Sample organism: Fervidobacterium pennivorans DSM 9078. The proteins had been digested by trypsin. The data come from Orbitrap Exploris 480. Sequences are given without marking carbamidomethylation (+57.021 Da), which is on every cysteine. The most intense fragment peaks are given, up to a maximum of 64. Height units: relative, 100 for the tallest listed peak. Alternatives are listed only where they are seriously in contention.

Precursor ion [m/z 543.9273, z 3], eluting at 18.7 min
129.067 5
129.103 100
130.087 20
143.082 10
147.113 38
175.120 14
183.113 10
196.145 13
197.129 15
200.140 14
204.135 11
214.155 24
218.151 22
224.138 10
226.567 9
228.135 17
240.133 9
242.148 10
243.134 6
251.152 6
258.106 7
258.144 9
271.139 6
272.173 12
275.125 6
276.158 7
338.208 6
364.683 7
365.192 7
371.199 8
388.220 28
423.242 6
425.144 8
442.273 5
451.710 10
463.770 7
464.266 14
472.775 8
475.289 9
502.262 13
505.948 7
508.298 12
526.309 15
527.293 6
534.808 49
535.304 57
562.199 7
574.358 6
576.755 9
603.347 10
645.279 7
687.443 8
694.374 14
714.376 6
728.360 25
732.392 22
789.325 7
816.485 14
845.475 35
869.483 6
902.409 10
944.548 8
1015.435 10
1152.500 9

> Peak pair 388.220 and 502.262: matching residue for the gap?
The separation is 114.042, consistent with asparagine (N) at residue mass 114.043.

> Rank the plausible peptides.
LNLHHGDDPENPSGK 99%

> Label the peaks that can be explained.
129.10 y1-H2O
130.09 y1-NH3
147.11 y1
200.14 a2
204.14 y2
228.14 b2
364.68 y7++
365.19 internal NLH
388.22 y4
425.14 internal HGDD
451.71 b8++
502.26 y5
576.76 y11++
645.28 y12++
728.36 y7
902.41 b8
1015.44 y10
1152.50 y11
Apparently also in the isolation window: AAQELKVEAK (2+), giving b2 143.08, y2 218.15, b3 271.14, y5 574.36, y6 687.44, y7 816.49, y8 944.55